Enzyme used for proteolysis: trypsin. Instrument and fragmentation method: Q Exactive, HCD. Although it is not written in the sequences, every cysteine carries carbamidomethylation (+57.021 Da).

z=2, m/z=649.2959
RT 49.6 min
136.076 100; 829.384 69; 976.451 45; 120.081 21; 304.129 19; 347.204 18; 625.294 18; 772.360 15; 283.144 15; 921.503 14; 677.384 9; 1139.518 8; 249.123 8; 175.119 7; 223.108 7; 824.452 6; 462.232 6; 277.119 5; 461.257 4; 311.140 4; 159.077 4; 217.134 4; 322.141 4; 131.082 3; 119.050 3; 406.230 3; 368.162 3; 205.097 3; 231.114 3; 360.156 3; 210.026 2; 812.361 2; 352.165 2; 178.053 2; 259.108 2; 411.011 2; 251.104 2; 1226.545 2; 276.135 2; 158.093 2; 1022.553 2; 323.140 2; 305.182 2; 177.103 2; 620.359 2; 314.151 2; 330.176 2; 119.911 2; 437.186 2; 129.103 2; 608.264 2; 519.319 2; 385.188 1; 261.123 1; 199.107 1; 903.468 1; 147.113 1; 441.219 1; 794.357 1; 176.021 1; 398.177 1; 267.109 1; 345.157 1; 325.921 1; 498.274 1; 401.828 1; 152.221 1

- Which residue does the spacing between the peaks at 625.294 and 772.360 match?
  Gap 147.066: phenylalanine (F), residue mass 147.068.

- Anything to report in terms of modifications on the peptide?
  No, there is none to report.

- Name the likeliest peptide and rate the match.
  ASYFGFYDTAR, probability 0.99

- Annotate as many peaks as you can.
  120.081 is imm. F, 131.082 is a2, 136.076 is imm. Y, 158.093 is y1-17, 159.077 is b2, 175.119 is y1, 177.103 is internal FG-28, 205.097 is internal FG, 223.108 is internal SY-28, 251.104 is internal SY, 283.144 is internal YF-28, 304.129 is b3-18, 311.140 is internal YF, 322.141 is b3, 330.176 is y3-17, 347.204 is y3, 352.165 is internal FGF, 368.162 is internal YFG, 462.232 is y4, 608.264 is y5-17, 625.294 is y5, 772.360 is y6, 812.361 is y7-17, 829.384 is y7, 976.451 is y8, 1139.518 is y9, 1226.545 is y10

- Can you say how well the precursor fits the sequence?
  Expected m/z 649.2960; deviation -0.2 ppm.

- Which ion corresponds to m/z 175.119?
  At m/z 175.119: y1, corresponding to the last residue (R), charge 1+.

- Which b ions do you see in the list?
  b2 and b3.